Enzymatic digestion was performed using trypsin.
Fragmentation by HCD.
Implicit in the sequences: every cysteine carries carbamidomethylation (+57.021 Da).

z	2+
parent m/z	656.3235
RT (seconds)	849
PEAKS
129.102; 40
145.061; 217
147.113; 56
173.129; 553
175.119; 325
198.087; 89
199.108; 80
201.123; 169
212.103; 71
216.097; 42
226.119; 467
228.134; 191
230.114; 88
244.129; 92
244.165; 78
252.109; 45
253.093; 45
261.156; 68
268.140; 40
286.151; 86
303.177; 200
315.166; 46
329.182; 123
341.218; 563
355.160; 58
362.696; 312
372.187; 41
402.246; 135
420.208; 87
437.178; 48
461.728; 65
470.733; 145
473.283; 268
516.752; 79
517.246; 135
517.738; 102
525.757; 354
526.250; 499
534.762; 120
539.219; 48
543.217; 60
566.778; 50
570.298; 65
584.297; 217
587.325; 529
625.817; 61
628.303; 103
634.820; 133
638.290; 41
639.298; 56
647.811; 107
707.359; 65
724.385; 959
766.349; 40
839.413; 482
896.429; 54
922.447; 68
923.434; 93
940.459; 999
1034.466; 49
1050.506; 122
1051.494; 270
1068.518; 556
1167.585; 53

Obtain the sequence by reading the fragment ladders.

From precursor m/z 656.3235 and charge 2+, the neutral mass comes to 1310.632 Da.

Series: y; read from: C-terminus; start: water plus a proton (19.018):
y1 175.119: +156.101 = R
y2 303.177: +128.058 = Q
y3 402.246: +99.069 = V
y4 473.283: +71.037 = A
y5 587.325: +114.042 = N
y6 724.385: +137.060 = H
y7 839.413: +115.028 = D
y8 940.459: +101.046 = T
y9 1068.518: +128.059 = Q
y10 1167.585: +99.067 = V
End of the y ladder to MH+: 144.05 = a gap that may be G + S (this step gives no order)

b series, read from the N-terminus, starting from a proton (1.007):
b(n) 145.061: +144.054 = a gap that may be G + S (this step gives no order)
b(n) 244.129: +99.068 = V
b(n) 372.187: +128.058 = Q

Sequence with mass gaps: <144.054>VQTDHNAVQR.

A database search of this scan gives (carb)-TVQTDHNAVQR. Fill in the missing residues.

(carb)-T accounts for the 144.054 gap (calc. 144.053).
Peptide mass: 1310.633 Da (calculated).

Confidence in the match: 99%
Labelled peaks: 145.061 [b1]; 175.119 [y1]; 212.103 [internal-QT-H2O]; 226.119 [b2-H2O]; 228.134 [internal-VQ]; 230.114 [internal-QT]; 244.129 [b2]; 252.109 [internal-HN]; 253.093 [internal-DH]; 286.151 [y2-NH3]; 303.177 [y2]; 329.182 [internal-VQT]; 355.160 [b3-NH3]; 362.696 [y6++]; 372.187 [b3]; 402.246 [y3]; 420.208 [y7++]; 461.728 [y8-H2O++]; 470.733 [y8++]; 473.283 [y4]; 525.757 [y9-H2O++]; 526.250 [y9-NH3++]; 534.762 [y9++]; 570.298 [y5-NH3]; 584.297 [y10++]; 587.325 [y5]; 647.811 [prec-NH3++]; 707.359 [y6-NH3]; 724.385 [y6]; 839.413 [y7]; 922.447 [y8-H2O]; 923.434 [y8-NH3]; 940.459 [y8]; 1050.506 [y9-H2O]; 1051.494 [y9-NH3]; 1068.518 [y9]; 1167.585 [y10]